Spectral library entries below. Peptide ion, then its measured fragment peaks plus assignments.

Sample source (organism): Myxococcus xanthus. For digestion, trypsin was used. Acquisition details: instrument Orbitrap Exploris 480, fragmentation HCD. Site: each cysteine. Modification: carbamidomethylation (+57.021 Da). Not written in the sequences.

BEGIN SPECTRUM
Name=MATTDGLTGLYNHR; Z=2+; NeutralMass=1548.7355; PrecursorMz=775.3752
Peak m/z & relative abundance & Ion \\
256.13 & 3 &  \\
258.13 & 2 &  \\
260.11 & 2 &  \\
272.16 & 2 & int(GLT) \\
274.10 & 5 & int(TDG) \\
286.12 & 6 & b3-H2O \\
300.12 & 6 & int(TTD-H2O) \\
304.13 & 16 & b3 \\
312.18 & 13 & y2 \\
318.13 & 7 & int(TTD) \\
359.18 & 2 &  \\
369.16 & 6 &  \\
371.16 & 3 &  \\
375.15 & 3 & int(TTDG) \\
387.17 & 12 & b4-H2O \\
389.17 & 4 & int(ATTD) \\
392.17 & 2 &  \\
405.18 & 2 & b4 \\
409.19 & 2 & y3-NH3 \\
414.27 & 5 &  \\
426.22 & 15 & y3 \\
430.72 & 5 & y7^2+ \\
442.23 & 2 &  \\
452.21 & 1 &  \\
458.17 & 1 &  \\
460.24 & 4 &  \\
470.22 & 4 &  \\
484.19 & 4 &  \\
487.27 & 1 & y8^2+ \\
488.23 & 4 &  \\
501.23 & 2 &  \\
502.19 & 8 & b5-H2O \\
506.77 & 2 & y9-H2O^2+ \\
515.77 & 10 & y9^2+ \\
520.21 & 9 & b5 \\
559.20 & 5 &  \\
571.27 & 3 &  \\
572.26 & 2 & y4-NH3 \\
573.29 & 7 & y10^2+ \\
575.29 & 1 &  \\
577.23 & 4 & b6 \\
588.27 & 2 &  \\
589.28 & 31 & y4 \\
614.81 & 3 & y11-H2O^2+ \\
615.31 & 4 & y11-H2O^2+ M+1 \\
623.81 & 16 & y11^2+ \\
628.29 & 2 &  \\
642.30 & 2 &  \\
643.32 & 3 &  \\
644.31 & 3 &  \\
645.30 & 2 &  \\
647.32 & 1 &  \\
654.29 & 3 &  \\
656.33 & 8 &  \\
660.30 & 2 &  \\
662.32 & 5 & a7 \\
665.33 & 12 & y12-H2O^2+ \\
672.30 & 7 & b7-H2O \\
674.34 & 33 & y12^2+ \\
690.31 & 4 & b7 \\
691.85 & 2 &  \\
700.85 & 4 & y13-H2O^2+ \\
702.37 & 12 & y5 \\
709.86 & 10 & y13^2+ \\
741.37 & 2 &  \\
742.36 & 4 & y6-NH3 \\
744.36 & 2 &  \\
748.36 & 2 &  \\
748.85 & 1 &  \\
755.34 & 2 &  \\
757.36 & 8 &  \\
758.38 & 2 &  \\
759.21 & 1 &  \\
759.39 & 65 & y6 \\
766.37 & 20 & p-H2O^2+ \\
773.36 & 4 &  \\
789.40 & 2 &  \\
791.36 & 3 & b8 \\
830.37 & 2 & b9-H2O \\
842.43 & 3 & y7-H2O \\
843.41 & 5 & y7-NH3 \\
846.42 & 6 &  \\
848.39 & 3 & b9 \\
860.44 & 100 & y7 \\
943.47 & 1 &  \\
959.50 & 2 &  \\
973.52 & 19 & y8 \\
1012.52 & 1 & y9-H2O \\
1013.52 & 4 & y9-NH3 \\
1030.54 & 65 & y9 \\
1046.54 & 2 &  \\
1127.57 & 3 & y10-H2O \\
1128.56 & 3 &  \\
1145.57 & 46 & y10 \\
1228.60 & 3 & y11-H2O \\
1246.62 & 31 & y11 \\
1329.66 & 2 & y12-H2O \\
1347.66 & 17 & y12 \\
1375.64 & 2 & b13 \\
1418.70 & 4 & y13 \\
END SPECTRUM
Confidence: almost certain

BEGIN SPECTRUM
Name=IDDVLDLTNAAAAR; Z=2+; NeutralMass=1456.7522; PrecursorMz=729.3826
Peak m/z & relative abundance & Ion \\
251.10 & 1 &  \\
262.15 & 2 &  \\
272.16 & 2 &  \\
279.10 & 3 &  \\
283.10 & 1 &  \\
283.17 & 1 &  \\
301.12 & 1 &  \\
302.13 & 3 &  \\
317.19 & 9 & y3 \\
326.14 & 2 & b3-H2O \\
328.19 & 6 & int(DVL) \\
330.13 & 22 & int(DDV) \\
342.20 & 4 & int(LDL) \\
343.16 & 2 &  \\
344.15 & 85 & b3 \\
347.17 & 4 &  \\
348.12 & 2 &  \\
353.18 & 1 &  \\
366.13 & 2 &  \\
376.19 & 6 &  \\
385.17 & 1 &  \\
388.23 & 9 & y4 \\
390.19 & 2 &  \\
397.21 & 8 &  \\
398.19 & 2 &  \\
412.21 & 2 &  \\
415.22 & 30 & a4 \\
419.15 & 2 &  \\
425.20 & 3 & b4-H2O \\
426.22 & 1 &  \\
441.27 & 1 & int(VLDL) \\
443.21 & 36 & b4 \\
457.23 & 5 &  \\
459.18 & 1 &  \\
459.27 & 8 & y5 \\
489.28 & 6 &  \\
510.29 & 1 &  \\
511.28 & 3 &  \\
528.30 & 6 & a5 \\
540.23 & 2 &  \\
551.26 & 2 &  \\
554.24 & 1 &  \\
556.30 & 6 & b5 \\
558.24 & 6 &  \\
572.26 & 2 &  \\
573.31 & 21 & y6 \\
636.35 & 9 &  \\
643.33 & 2 & a6 \\
653.31 & 2 & b6-H2O \\
657.33 & 2 & y7-NH3 \\
664.34 & 3 &  \\
665.33 & 2 &  \\
669.28 & 1 &  \\
671.33 & 8 & b6 \\
674.36 & 54 & y7 \\
685.34 & 2 &  \\
691.00 & 2 &  \\
691.33 & 1 &  \\
711.37 & 1 &  \\
720.37 & 1 &  \\
747.38 & 2 &  \\
754.36 & 2 &  \\
764.40 & 7 &  \\
766.38 & 2 &  \\
770.42 & 1 & y8-NH3 \\
779.37 & 6 &  \\
784.41 & 2 & b7 \\
787.44 & 42 & y8 \\
850.44 & 1 &  \\
861.42 & 2 &  \\
875.43 & 2 &  \\
878.44 & 11 &  \\
884.46 & 3 & y9-H2O \\
885.45 & 4 & b8 \\
893.44 & 3 &  \\
902.47 & 100 & y9 \\
949.49 & 2 &  \\
968.48 & 2 &  \\
969.49 & 1 &  \\
973.52 & 1 &  \\
991.52 & 4 &  \\
997.55 & 3 & y10-H2O \\
998.53 & 3 & y10-NH3 \\
1007.49 & 2 &  \\
1015.55 & 92 & y10 \\
1047.48 & 2 &  \\
1048.53 & 1 &  \\
1064.52 & 5 &  \\
1070.54 & 1 & b10 \\
1114.62 & 9 & y11 \\
1116.57 & 1 &  \\
1120.56 & 2 &  \\
1176.53 & 3 &  \\
1178.57 & 1 &  \\
1193.54 & 2 &  \\
1194.55 & 3 &  \\
1212.63 & 1 &  \\
1229.65 & 13 & y12 \\
1344.67 & 11 & y13 \\
1354.67 & 2 &  \\
END SPECTRUM
Confidence: almost certain